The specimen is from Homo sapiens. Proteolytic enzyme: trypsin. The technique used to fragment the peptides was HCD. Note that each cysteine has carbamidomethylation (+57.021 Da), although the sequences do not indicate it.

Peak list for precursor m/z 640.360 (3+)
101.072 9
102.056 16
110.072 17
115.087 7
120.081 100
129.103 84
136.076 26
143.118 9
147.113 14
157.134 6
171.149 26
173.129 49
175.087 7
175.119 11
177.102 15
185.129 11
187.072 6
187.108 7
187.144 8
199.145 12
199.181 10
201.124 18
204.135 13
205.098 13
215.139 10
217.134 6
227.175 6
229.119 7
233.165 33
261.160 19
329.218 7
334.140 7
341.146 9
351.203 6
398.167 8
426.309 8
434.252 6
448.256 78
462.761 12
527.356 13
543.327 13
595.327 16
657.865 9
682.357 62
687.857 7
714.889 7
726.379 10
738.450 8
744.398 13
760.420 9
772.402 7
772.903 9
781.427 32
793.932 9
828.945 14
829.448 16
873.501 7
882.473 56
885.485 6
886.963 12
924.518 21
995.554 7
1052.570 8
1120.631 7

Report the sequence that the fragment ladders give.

Precursor m/z = 640.360, charge = 3+, neutral mass = 1918.058 Da.

With water plus a proton (19.018) as the starting point, the y ladder from the C-terminus reads:
y1 147.113: +128.095 = K
y2 204.135: +57.022 = G
y3 351.203: +147.068 = F
y4 448.256: +97.053 = P
y5 595.327: +147.071 = F
y6 682.357: +87.030 = S
y7 781.427: +99.070 = V
y8 882.473: +101.046 = T
y9 995.554: +113.081 = L/I
y10 1052.570: +57.016 = G
How far from the last y ion to MH+? 866.50 = residues left unassigned

The b series goes from the N-terminus, and its starting value is a proton (1.007):
b2 199.145: +198.138 = a gap consistent with V + V
b4 426.309: +227.164 = tentatively K + V, order unknown
b5 527.356: +101.047 = T
b7 738.450: +211.094 = tentatively N + P, order unknown
b? 924.518: +186.068 = tentatively W, or A + D, or E + G, order unknown

Joining the ladders at b 738.450 and y 1052.570: 129.05 = E

These singly charged ions give only part of the sequence: (198.138 Da)(227.164 Da)T(211.094 Da)EGLTVSFPFGK. Leu and Ile weigh the same, so both are written L.

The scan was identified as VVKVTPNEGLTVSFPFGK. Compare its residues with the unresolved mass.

198.138: VV, 198.137 by calculation
227.164: KV, 227.163 by calculation
211.094: PN, 211.096 by calculation
Its calculated mass is 1918.056 Da, and the precursor gives 1918.058.

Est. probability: 0.99
Peaks accounted for:
102.056 immonium E
120.081 immonium F
129.103 y1-H2O
147.113 y1
171.149 a2
173.129 internal VT-CO
177.102 internal FG-CO
187.072 internal EG
187.108 y2-NH3
187.144 internal LT-CO
199.145 b2
201.124 internal VT
204.135 y2
205.098 internal FG
215.139 internal LT
329.218 internal KVT
341.146 internal PNE
351.203 y3
398.167 internal PNEG
426.309 b4
434.252 b8²⁺
448.256 y4
462.761 b9²⁺
527.356 b5
595.327 y5
682.357 y6
687.857 y13-H2O²⁺
738.450 b7
781.427 y7
882.473 y8
924.518 b9
995.554 y9
1052.570 y10
1120.631 b11-H2O